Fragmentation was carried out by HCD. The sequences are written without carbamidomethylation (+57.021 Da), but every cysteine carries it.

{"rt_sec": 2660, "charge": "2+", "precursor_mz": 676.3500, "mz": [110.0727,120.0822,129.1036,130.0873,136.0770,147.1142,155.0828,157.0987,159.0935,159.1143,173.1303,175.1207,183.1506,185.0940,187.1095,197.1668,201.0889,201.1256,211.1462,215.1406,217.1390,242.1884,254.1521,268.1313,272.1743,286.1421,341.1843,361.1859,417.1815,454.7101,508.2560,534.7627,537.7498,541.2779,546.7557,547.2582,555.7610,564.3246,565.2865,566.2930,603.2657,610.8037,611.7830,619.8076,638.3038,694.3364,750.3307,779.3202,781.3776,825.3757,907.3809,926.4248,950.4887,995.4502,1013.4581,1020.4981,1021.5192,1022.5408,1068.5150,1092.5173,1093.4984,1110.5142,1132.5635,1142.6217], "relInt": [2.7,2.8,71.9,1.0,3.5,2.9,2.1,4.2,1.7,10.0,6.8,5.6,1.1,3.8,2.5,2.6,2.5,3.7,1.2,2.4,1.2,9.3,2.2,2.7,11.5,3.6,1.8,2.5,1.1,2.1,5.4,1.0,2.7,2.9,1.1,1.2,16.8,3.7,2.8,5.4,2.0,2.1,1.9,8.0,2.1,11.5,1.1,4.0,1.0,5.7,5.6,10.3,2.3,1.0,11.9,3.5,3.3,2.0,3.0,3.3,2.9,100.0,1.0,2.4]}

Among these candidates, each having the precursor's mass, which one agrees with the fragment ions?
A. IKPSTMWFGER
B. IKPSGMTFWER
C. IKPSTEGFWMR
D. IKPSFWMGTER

Option A. The counts of b and y ions that match are 11 for A, 7 for B, 8 for C and 7 for D.

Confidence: confident, 99%
Peak assignments:
120.0822 imm(F)
157.0987 int(PS-CO)
159.0935 imm(W)
175.1207 y1
185.0940 int(PS)
242.1884 b2
268.1313 int(PST-H2O)
286.1421 int(PST)
361.1859 y3
417.1815 int(PSTM)
454.7101 y7-H2O^2+
508.2560 y4
546.7557 y9-H2O^2+
547.2582 y9-H2O^2+ isotope
555.7610 y9^2+
603.2657 int(PSTMW)
610.8037 y10-H2O^2+
619.8076 y10^2+
694.3364 y5
750.3307 int(PSTMWF)
825.3757 y6
926.4248 y7
995.4502 y8-H2O
1013.4581 y8
1110.5142 y9